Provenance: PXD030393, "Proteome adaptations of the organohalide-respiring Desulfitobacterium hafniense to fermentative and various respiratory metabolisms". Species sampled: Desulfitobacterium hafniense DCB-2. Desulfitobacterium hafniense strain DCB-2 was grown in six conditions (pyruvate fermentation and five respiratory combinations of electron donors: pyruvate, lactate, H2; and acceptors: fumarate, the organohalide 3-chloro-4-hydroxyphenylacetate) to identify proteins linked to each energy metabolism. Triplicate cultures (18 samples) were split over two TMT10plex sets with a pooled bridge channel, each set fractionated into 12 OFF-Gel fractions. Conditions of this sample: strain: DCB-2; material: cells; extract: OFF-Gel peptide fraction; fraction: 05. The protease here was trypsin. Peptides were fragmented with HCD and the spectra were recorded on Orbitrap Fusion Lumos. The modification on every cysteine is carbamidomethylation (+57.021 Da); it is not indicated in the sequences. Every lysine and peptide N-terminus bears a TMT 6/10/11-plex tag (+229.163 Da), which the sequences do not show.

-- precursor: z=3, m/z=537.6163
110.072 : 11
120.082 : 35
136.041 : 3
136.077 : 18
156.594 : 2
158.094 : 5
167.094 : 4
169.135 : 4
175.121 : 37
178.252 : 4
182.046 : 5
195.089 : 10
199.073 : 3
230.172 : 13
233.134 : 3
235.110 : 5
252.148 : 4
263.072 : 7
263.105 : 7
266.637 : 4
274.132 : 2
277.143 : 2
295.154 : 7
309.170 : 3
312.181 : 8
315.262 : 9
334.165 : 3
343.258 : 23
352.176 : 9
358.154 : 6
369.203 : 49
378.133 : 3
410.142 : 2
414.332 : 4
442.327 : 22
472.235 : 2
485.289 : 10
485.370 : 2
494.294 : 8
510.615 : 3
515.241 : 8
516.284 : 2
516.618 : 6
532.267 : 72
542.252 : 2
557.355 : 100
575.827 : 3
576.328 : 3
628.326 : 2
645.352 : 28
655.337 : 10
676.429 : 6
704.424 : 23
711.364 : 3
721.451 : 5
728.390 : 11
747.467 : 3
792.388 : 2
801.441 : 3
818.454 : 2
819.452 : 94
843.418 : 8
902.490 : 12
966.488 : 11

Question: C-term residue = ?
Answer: R (arginine).

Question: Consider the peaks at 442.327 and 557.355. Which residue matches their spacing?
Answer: Gap: 115.028 | Match: aspartate (D) | Residue mass: 115.027

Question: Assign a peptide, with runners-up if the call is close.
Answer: LVDFDM(+15.99)LYGHR (very high)

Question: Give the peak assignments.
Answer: 557.36 (b3), 819.45 (b5), 532.27 (y4), 369.20 (y3), 175.12 (y1), 120.08 (imm(F)), 645.35 (y5), 343.26 (b1), 704.42 (b4), 442.33 (b2), 136.08 (imm(Y)), 230.17 (intact tag), 902.49 (b6-CH4SO), 110.07 (imm(H)), 966.49 (b6), 728.39 (y6-CH4SO), 195.09 (int(GH)), 352.18 (y3-NH3), 315.26 (a1), 843.42 (y7-CH4SO), 515.24 (y4-NH3), 312.18 (y2), 295.15 (y2-NH3), 263.07 (int(DM(+15.99))), 263.11 (int(DF)), 676.43 (a4), 358.15 (int(YGH)), 158.09 (y1-NH3), 235.11 (int(DF-CO)), 414.33 (a2), 167.09 (int(GH-CO)), 266.64 (y4++), 378.13 (int(DFD)), 801.44 (b5-H2O), 628.33 (y5-NH3), 516.28 (parent-CH4SO+++), 792.39 (y6), 410.14 (int(FDM(+15.99))), 156.59 (y2++)

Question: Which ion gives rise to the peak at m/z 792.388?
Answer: m/z: 792.388 | Ion: y6 | Description: the last 6 residues (MLYGHR), charge 1+